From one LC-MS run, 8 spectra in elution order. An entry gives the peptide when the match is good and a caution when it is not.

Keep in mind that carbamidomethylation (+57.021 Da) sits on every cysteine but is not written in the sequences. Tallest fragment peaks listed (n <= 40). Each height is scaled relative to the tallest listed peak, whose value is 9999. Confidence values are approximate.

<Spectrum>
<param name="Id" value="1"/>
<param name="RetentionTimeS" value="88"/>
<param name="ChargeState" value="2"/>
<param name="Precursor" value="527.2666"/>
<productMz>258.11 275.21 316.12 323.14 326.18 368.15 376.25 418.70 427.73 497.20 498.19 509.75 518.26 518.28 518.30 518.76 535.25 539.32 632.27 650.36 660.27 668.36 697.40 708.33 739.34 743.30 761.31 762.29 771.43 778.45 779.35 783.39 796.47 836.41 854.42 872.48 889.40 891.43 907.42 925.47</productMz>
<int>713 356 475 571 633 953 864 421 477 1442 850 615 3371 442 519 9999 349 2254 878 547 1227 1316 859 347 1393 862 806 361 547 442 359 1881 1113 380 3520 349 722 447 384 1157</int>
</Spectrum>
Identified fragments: 275.21 [y2 +KK]; 376.25 [y3 +T]; 539.32 [y4 +Y]; 668.36 [y5 +E]; 783.39 [y6 +D]; 854.42 [y7 +A]; 925.47 [y8 +A]; 907.42 [b8]; 650.36 [y5-H2O]; 836.41 [y7-H2O]; 368.15 [b4-H2O]; 497.20 [b5-H2O]; 498.19 [b5-NH3]; 660.27 [b6-H2O]; 761.31 [b7-H2O]; 762.29 [b7-NH3]; 889.40 [b8-H2O]; 518.26 [p-H2O(2+)]; 518.76 [p-NH3(2+)]; 258.11 [AAD internal]; 316.12 [ADE internal]
Proposed peptide: QAADEYTKK, 99%
Mods: none; Elemental formula: C45H72N12O17; Measured neutral mass: 1052.519 Da

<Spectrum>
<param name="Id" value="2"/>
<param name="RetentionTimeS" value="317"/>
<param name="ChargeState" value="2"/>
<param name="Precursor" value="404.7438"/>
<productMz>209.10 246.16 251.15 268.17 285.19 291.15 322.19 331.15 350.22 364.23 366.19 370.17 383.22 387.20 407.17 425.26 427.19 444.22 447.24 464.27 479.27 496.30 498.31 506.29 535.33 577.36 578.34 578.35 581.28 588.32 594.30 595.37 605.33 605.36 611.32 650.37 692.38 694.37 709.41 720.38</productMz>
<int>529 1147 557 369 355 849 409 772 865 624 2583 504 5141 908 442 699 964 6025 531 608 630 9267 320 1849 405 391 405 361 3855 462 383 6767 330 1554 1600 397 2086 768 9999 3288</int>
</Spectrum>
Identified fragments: 246.16 [y2 +AR]; 383.22 [y3 +H]; 496.30 [y4 +I]; 595.37 [y5 +V]; 709.41 [y6 +N]; 366.19 [y3-NH3]; 479.27 [y4-NH3]; 578.34 [y5-NH3]; 692.38 [y6-NH3]; 285.19 [a3]; 209.10 [HA internal]; 251.15 [IH internal]; 322.19 [IHA internal]; 350.22 [VIH internal]
Proposed peptide: VNVIHAR, 95%
Mods: none; Elemental formula: C35H61N13O9; Measured neutral mass: 807.473 Da

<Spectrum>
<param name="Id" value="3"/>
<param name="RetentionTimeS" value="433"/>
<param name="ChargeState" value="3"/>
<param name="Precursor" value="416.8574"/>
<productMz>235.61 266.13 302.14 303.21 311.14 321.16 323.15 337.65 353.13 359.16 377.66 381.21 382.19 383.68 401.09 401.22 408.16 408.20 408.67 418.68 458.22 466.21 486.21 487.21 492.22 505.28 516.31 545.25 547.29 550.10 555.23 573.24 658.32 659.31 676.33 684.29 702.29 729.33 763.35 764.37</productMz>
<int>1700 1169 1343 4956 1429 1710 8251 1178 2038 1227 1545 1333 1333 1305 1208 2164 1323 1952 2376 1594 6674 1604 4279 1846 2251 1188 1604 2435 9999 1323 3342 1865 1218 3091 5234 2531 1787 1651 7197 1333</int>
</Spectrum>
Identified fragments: nothing assigned
Proposed peptide: none found
Measured neutral mass: 1247.550 Da

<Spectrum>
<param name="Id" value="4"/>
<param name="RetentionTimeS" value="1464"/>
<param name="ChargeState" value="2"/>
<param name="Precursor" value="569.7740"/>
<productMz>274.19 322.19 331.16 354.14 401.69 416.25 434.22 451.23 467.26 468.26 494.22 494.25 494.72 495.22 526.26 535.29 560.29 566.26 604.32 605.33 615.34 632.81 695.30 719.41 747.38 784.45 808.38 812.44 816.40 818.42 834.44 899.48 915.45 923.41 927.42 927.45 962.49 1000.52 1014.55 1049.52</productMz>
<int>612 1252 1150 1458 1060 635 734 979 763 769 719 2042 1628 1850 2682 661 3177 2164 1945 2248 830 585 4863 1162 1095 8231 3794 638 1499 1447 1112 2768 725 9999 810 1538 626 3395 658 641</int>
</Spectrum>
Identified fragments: 322.19 [y2 +FR]; 451.23 [y3 +E]; 566.26 [y4 +D]; 695.30 [y5 +E]; 808.38 [y6 +I]; 923.41 [y7 +D]; 526.26 [y8(2+) +K]; 331.16 [b3 +SKD]
Proposed peptide: SKDIEDEFR, 99%
Mods: none; Elemental formula: C48H75N13O19; Measured neutral mass: 1137.533 Da
Apparently also in the isolation window: HTDPVWQVR (2+), giving 274.19 [y2]; 354.14 [b3]; 784.45 [y6]; 899.48 [y7]; 1000.52 [y8]

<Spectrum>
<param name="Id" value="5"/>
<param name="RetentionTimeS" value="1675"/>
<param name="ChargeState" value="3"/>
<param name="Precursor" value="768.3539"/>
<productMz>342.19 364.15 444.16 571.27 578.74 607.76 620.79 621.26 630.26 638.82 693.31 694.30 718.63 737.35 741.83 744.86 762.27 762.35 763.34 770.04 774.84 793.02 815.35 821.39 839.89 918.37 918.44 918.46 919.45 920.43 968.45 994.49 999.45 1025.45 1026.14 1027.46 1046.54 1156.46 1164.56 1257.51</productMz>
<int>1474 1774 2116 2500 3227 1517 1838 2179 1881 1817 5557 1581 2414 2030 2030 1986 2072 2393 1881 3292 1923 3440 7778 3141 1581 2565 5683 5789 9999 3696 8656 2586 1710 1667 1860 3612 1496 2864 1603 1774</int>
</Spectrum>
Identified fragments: nothing assigned
Proposed peptide: unknown
Measured neutral mass: 2302.040 Da

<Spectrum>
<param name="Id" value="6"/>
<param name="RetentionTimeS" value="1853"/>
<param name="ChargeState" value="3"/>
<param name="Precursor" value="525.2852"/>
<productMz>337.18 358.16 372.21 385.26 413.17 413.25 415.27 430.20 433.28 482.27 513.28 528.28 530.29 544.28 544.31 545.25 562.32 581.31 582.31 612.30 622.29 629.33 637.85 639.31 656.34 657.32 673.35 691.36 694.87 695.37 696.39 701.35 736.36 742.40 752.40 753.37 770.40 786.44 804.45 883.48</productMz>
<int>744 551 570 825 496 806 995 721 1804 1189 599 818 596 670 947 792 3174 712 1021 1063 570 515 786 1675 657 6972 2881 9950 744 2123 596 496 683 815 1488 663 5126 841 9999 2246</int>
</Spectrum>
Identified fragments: 562.32 [y5]; 691.36 [y6 +E]; 804.45 [y7 +I]; 770.40 [b7]; 883.48 [b8 +I]; 544.31 [y5-H2O]; 673.35 [y6-H2O]; 337.18 [y6-H2O(2+)]; 786.44 [y7-H2O]; 752.40 [b7-H2O]; 753.37 [b7-NH3]; 358.16 [DIE internal]
Proposed peptide: VQDKLADIELTSNK, 60%
Measured neutral mass: 1572.834 Da

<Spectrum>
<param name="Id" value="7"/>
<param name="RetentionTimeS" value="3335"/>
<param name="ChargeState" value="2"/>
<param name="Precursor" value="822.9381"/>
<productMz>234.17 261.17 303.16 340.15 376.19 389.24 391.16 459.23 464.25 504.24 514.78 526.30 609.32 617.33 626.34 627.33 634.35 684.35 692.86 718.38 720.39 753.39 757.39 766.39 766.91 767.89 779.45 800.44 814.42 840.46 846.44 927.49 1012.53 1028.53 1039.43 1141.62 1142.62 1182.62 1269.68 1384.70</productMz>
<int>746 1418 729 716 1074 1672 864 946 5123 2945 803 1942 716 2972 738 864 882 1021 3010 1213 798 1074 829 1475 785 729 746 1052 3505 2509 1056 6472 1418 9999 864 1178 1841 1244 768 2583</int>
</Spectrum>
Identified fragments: nothing assigned
Proposed peptide: no confident match
Measured neutral mass: 1643.862 Da

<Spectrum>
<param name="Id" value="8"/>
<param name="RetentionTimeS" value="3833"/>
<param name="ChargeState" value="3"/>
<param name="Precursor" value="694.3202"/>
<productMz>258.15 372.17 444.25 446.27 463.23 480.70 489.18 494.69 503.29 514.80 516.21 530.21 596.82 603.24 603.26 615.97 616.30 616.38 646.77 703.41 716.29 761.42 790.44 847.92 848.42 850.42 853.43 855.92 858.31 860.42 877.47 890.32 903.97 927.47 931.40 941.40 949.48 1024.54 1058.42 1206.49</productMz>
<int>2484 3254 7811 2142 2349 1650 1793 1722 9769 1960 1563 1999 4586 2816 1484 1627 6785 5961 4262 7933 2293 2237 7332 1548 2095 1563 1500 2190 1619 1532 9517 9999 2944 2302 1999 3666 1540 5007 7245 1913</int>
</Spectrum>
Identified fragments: 446.27 [y4]; 503.29 [y5 +G]; 616.38 [y6 +L]; 703.41 [y7 +S]; 790.44 [y8 +S]; 877.47 [y9 +S]; 1024.54 [y10 +F]; 596.82 [y12(2+) +PA]; 258.15 [SLG internal]
Proposed peptide: FNSHCGWPAFSSSLGTAVR, 90%
Mods: only the fixed ones; Elemental formula: C92H133N27O27S; Measured neutral mass: 2079.939 Da

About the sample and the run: Species sampled: Adineta vaga. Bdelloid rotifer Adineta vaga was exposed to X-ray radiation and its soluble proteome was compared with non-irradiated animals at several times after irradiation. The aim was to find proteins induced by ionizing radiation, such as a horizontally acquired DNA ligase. The sample: material: whole animal soluble protein extract. Digested with trypsin. The instrument was timsTOF Pro.